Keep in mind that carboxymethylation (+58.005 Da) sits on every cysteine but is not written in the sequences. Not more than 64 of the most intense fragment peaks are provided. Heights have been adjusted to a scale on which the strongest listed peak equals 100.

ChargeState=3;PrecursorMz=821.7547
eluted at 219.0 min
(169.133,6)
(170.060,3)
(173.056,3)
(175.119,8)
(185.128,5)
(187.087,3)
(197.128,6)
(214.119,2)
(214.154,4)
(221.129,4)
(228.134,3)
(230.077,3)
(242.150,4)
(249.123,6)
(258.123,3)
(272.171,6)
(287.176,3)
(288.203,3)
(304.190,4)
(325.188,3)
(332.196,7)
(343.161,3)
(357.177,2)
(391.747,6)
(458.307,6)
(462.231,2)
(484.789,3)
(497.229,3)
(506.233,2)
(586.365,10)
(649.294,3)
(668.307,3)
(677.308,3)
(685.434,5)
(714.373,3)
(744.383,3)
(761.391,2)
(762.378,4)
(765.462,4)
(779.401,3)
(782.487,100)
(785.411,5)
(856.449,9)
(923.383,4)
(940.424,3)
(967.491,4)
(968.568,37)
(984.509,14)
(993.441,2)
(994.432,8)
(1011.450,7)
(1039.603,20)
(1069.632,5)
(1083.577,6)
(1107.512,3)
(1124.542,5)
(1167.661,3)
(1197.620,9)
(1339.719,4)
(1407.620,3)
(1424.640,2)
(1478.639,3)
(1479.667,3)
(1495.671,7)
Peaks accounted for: 782.487: y7 | 968.568: y8 | 1039.603: y9 | 586.365: y5 | 175.119: y1 | 994.432: b9-NH3 | 1011.450: b9 | 1495.671: b15 | 197.128: internal PV | 391.747: y7++ | 458.307: y4 | 169.133: internal PV-CO | 1124.542: b10 | 685.434: y6 | 214.154: a2 | 242.150: b2 | 1339.719: y13 | 762.378: b7-NH3 | 923.383: b8-NH3 | 765.462: y7-NH3 | 1107.512: b10-NH3 | 325.188: internal PVQ | 230.077: internal GDG | 649.294: b6-NH3 | 1478.639: b15-NH3 | 677.308: b13++ | 484.789: y8++ | 668.307: b13-H2O++ | 288.203: y2 | 940.424: b8 | 228.134: internal VQ | 779.401: b7 | 1167.661: y11 | 173.056: internal GD | 343.161: internal LGDG | 497.229: b9-H2O++ | 1407.620: b14-NH3 | 258.123: internal AW | 761.391: b7-H2O | 993.441: b9-H2O | 506.233: b9++ | 1424.640: b14 | 357.177: internal ALGD
Proposed sequence: QIEGHTICALGDGAAWPVQGLIR
Estimated confidence: confident, 99%
Modified residues: only the fixed ones
Formula: C108H171N31O33S
Calculated mass: 2462.2376 Da
Mass error: +1.9 ppm
Intensity explained: 75%
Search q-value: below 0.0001
Precursor neutral mass: 2462.242 Da
Likely also present: LAFLNVQAAEEALPR [z=2] - 185.128: b2 | 272.171: y2 | 332.196: b3 | 714.373: y6 | 785.411: y7 | 856.449: y8 | 984.509: y9 | 1083.577: y10 | 1197.620: y11

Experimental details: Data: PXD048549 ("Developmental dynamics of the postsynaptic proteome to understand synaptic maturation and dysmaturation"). Organisms in this study: Callithrix jacchus and Mus musculus. Experimental condition: health: normal; time: adult; extract: postsynaptic density fraction. Protease used: trypsin. Setup: Q Exactive HF-X, HCD.